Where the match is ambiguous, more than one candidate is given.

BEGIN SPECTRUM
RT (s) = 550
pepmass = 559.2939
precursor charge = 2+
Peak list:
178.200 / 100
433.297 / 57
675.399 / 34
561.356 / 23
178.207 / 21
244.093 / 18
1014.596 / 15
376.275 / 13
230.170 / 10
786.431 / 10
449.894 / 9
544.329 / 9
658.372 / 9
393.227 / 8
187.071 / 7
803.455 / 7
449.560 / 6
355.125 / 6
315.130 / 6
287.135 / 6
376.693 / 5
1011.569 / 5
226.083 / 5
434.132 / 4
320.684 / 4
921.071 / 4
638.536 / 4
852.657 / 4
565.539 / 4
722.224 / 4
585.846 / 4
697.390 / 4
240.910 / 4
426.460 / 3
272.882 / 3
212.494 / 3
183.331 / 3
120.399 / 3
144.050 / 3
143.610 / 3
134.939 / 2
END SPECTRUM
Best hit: GEGAQNQGK[TMT6plex]
P(correct): 99%
PTMs: a TMT 6/10/11-plex tag on K9; Chemical formula: C42[13C]4H77N14[15N]O17; Theoretical neutral mass: 1116.5726 Da; Precursor mass error: +0.5 ppm; Intensity explained: 47%; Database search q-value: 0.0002; Order taken from the database: G1-E2
Fragment ions: {"187.071": "b2", "226.083": "b3-H2O", "230.170": "intact tag", "244.093": "b3", "287.135": "a4", "315.130": "b4", "376.275": "y1", "433.297": "y2", "544.329": "y3-NH3", "561.356": "y3", "658.372": "y4-NH3", "675.399": "y4", "786.431": "y5-NH3", "803.455": "y5"}

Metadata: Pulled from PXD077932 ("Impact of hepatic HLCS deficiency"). Sample: Mus musculus. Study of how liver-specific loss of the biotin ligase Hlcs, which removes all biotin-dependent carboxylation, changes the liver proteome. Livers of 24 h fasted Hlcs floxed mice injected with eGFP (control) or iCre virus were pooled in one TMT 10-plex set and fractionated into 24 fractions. Recorded for this sample: run type: fraction series; material: liver; genotype: Hlcs floxed; time: 24 h fasted; tmt mix: eGFP-injected control and iCre-injected Hlcs liver knockout; fraction: 12. The protease here was trypsin. The fragmentation method was HCD, and the measurements were made on Orbitrap Fusion Lumos.